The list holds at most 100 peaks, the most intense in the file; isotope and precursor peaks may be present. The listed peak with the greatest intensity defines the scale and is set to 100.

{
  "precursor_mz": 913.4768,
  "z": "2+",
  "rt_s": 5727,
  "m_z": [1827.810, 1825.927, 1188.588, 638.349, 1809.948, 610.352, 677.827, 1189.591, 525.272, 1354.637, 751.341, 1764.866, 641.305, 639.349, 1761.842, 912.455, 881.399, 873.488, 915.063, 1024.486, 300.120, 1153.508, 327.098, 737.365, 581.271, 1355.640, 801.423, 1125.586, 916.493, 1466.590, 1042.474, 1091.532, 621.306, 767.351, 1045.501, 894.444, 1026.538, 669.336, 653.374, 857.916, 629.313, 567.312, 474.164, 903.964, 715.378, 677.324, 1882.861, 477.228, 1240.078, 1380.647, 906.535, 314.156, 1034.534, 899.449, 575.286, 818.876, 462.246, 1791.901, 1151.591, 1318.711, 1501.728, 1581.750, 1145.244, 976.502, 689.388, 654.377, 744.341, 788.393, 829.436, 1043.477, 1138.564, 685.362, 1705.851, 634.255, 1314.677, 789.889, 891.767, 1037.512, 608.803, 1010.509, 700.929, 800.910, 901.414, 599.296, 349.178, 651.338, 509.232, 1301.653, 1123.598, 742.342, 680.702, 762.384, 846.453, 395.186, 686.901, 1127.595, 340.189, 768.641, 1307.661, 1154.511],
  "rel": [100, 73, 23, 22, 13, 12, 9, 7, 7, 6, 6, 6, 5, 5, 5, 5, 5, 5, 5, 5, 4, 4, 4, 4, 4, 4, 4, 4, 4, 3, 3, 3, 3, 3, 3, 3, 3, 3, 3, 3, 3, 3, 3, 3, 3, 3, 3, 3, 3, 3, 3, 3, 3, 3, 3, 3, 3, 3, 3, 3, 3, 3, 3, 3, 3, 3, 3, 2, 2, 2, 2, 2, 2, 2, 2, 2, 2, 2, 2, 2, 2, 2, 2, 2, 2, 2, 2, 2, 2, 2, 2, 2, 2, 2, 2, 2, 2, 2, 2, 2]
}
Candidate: APEINLPGPM(+15.99)SLIDNTK (fairly confident, 90%)
Elemental formula: C79H132N20O27S; Precursor mass error: +5.4 ppm; Matched intensity: 31%; Source protein: Guanylate-binding protein 2 (GBP2, P32456); Residues: 2-18; Organism: Homo sapiens; Precursor neutral mass: 1824.939 Da; Residues the ladder does not order: A1-P2, E3-N5, P9-I13, D14-K17
Assigned peaks: y4+ at 477.228, y9+ at 1034.534, y10+ at 1091.532, y11+ at 1188.588, y12+ at 1301.653, y12++ at 651.338, y15++ at 829.436, b5+ at 525.272, b6+ at 638.349, a6+ at 610.352, precursor+ at 1825.927, b6+ isotope at 639.349, y11+ isotope at 1189.591

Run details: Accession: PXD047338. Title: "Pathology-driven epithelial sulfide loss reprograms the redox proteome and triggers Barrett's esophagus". This one is from Homo sapiens. Conditions of this sample: material: esophageal biopsy. Digested with trypsin. The experiment used timsTOF Pro 2 as its mass spectrometer.